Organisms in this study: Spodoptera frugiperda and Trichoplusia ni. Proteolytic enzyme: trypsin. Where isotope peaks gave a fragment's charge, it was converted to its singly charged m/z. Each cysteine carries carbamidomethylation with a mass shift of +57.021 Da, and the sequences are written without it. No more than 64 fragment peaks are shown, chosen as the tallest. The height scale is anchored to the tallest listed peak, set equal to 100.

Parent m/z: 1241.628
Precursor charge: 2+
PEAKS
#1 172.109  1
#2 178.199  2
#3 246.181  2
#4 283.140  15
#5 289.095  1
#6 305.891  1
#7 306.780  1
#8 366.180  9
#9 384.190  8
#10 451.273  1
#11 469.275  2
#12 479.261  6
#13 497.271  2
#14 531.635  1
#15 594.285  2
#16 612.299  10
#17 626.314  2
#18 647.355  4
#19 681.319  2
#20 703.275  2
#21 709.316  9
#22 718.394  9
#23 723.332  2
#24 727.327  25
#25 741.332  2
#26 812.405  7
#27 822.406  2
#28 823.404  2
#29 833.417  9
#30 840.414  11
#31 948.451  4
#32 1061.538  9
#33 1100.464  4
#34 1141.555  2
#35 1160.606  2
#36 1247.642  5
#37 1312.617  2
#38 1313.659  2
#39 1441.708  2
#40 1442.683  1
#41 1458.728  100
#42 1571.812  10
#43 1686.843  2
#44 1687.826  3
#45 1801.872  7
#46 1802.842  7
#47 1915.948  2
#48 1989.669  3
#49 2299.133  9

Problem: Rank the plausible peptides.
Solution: LAPGQTIDDIPNSVLDDACQLVK [99%]

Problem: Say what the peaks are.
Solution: 246.181 (y2), 647.355 (y5), 718.394 (y6), 833.417 (y7), 948.451 (y8), 1061.538 (y9), 1160.606 (y10), 1247.642 (y11), 1458.728 (y13), 1571.812 (y14), 1686.843 (y15), 1801.872 (y16), 1441.708 (y13-NH3), 283.140 (int PGQ), 289.095 (int CQ), 384.190 (int PGQT), 497.271 (int PGQTI), 612.299 (int PGQTID), 626.314 (int PNSVLD)

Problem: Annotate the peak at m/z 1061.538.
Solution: The ion y9 gives the peak at m/z 1061.538; it corresponds to the last 9 residues (LDDACQLVK), charge 1+.